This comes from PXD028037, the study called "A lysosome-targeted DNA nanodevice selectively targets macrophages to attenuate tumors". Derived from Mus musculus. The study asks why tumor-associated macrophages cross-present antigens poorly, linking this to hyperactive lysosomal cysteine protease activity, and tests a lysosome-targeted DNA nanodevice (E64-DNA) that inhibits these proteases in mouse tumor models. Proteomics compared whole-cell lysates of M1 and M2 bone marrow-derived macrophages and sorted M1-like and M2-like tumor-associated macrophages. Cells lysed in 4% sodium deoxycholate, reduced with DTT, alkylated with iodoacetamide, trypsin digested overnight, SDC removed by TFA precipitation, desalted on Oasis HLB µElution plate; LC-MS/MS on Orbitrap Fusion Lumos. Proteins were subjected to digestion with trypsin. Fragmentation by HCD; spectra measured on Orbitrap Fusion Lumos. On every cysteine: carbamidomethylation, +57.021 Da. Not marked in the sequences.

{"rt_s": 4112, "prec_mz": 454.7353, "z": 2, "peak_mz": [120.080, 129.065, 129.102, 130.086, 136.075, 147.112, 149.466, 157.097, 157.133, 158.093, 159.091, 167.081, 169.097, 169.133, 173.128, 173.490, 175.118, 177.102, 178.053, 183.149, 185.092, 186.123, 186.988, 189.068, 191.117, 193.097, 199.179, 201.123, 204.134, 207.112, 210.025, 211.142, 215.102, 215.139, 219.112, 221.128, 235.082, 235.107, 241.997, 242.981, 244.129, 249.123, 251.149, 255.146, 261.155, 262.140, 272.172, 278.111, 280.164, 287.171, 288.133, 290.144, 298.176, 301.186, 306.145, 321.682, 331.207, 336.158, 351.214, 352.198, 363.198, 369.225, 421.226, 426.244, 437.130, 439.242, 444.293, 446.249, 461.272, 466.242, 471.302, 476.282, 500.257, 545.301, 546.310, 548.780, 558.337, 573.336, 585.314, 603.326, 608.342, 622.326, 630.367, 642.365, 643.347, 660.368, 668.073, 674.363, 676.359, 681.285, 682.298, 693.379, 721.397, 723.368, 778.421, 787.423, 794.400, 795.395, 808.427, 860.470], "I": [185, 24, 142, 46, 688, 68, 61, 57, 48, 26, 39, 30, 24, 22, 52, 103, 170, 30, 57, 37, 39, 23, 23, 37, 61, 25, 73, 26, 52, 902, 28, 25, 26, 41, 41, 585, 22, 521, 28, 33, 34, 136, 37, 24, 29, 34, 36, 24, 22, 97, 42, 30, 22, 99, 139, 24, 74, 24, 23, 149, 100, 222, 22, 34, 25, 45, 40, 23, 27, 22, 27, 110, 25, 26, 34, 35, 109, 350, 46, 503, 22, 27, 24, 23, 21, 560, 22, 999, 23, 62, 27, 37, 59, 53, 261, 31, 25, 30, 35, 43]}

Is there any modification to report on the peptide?
Nope.

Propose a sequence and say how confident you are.
AYAFSPPR (confident)

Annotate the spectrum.
ion	m/z
imm. F	120.080
imm. Y	136.075
int SP-CO	157.097
y1-NH3+	158.093
int SP-H2O	167.081
y1+	175.118
int SP	185.092
int AF-CO	191.117
a2+	207.112
int AF	219.112
b2+	235.107
y2-NH3+	255.146
y2+	272.172
b3-H2O+	288.133
b3+	306.145
y3-H2O+	351.214
y3-NH3+	352.198
y3+	369.225
y5-H2O+	585.314
y5+	603.326
y6+	674.363
Apparently also in the isolation window: TFSPLSTR [z=2] - b2+ 249.123, b3+ 336.158, y3+ 363.198, y4+ 476.282, y5+ 573.336, y6+ 660.368